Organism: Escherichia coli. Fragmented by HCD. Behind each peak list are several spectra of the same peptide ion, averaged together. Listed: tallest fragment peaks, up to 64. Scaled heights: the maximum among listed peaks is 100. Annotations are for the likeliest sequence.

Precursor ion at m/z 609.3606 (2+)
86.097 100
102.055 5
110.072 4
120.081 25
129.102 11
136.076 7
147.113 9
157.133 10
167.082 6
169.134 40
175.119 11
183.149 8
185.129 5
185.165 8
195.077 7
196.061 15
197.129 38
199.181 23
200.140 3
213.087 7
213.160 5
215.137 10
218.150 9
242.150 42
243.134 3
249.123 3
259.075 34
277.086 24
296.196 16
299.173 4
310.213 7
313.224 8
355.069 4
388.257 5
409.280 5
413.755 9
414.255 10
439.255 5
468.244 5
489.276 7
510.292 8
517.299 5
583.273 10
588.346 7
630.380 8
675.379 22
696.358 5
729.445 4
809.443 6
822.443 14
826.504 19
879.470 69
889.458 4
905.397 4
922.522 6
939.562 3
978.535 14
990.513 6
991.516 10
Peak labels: 86.097 Imm-L/I; 129.102 y1-H2O; 136.076 Imm-Y; 147.113 y1; 169.134 a2; 197.129 b2; 296.196 b3; 409.280 b4; 468.244 y4; 583.273 y5; 696.358 y6; 809.443 y7; 922.522 y8
Top hit: PVVLLIN[Deamidated]GYTK
Probability: 99%
Runners-up: none found
Chemical formula: C58H96N12O16
Monoisotopic mass: 1216.7067 Da
Bond coverage: 7 of 10
Source protein: Magnesium-transporting ATPase, P-type 1 (mgtA, P0ABB8)
Residues: 301-311
Species: Escherichia coli